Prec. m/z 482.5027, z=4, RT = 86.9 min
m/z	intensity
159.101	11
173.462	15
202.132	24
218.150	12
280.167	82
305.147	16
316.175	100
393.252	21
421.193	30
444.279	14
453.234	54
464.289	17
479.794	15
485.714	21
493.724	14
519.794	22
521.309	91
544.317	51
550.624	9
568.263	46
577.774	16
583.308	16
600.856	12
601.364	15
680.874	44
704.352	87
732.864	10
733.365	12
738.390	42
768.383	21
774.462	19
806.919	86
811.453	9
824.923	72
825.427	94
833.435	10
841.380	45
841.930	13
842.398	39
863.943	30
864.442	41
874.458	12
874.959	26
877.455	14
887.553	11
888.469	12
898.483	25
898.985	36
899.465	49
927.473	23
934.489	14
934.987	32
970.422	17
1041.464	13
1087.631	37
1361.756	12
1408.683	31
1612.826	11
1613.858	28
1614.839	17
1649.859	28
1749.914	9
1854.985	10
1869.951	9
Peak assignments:
mz,ion
202.132,z2
218.150,y2
280.167,c2
316.175,z3
393.252,c3
421.193,z7^2
444.279,c8^2
453.234,z4
464.289,c4
479.794,c9^2
485.714,z8^2
521.309,c5
544.317,c10^2
568.263,z5
577.774,z10^2
583.308,z16^3
600.856,c11^2
680.874,c12^2
704.352,z12^2
732.864,z13^2
733.365,z13^2+i
738.390,c13^2
768.383,z14^2
774.462,c7
806.919,c14^2
824.923,z15^2
825.427,z15^2+i
841.380,z7
863.943,c15^2
864.442,c15^2+i
874.458,z16^2
887.553,c8
899.465,c16^2
970.422,z8
1041.464,z9
1087.631,c10
1612.826,c14
1649.859,z15+H
Sequence: YVLAGRPLAELC[Carbamidomethyl]DHNAK - 99%
Explained intensity: 75%; Cleavages seen: 15 of 16; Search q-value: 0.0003; Protein's organism: Mus musculus; Observed mass: 1925.982 Da

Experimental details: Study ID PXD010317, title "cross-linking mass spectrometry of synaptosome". In terms of species, the sample is from Mus musculus. The digest was prepared with trypsin. Data were collected with ETD fragmentation on LTQ Orbitrap Elite.